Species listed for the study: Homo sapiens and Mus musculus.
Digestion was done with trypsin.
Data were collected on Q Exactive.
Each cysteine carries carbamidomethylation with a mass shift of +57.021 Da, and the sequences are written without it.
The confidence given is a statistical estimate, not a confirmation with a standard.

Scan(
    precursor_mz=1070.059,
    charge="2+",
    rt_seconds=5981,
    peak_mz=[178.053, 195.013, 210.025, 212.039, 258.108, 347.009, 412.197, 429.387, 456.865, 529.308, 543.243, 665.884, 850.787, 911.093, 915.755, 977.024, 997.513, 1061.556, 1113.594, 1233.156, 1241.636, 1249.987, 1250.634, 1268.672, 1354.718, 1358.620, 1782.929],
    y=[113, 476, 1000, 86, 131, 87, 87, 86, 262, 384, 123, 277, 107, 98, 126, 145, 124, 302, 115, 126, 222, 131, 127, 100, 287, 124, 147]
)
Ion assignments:
529.308 → y4
1113.594 → y9
1241.636 → y10 +Q
1354.718 → y11 +I
1782.929 → y14 +WNK
977.024 → y16^2 +AV
258.108 → b3 +ADA
543.243 → b5 +VW
1061.556 → precursor-NH3^2
Top candidate: ADAVWNKIQEENVIPREK (probable)
Calculated mass: 2138.1120 Da
Protein: Leucine-rich PPR motif-containing protein, mitochondrial (LRPPRC, P42704)
Taxon: Homo sapiens
Residues whose order the peaks leave open: A1-D2, N6-K7, E10-I14, P15-K18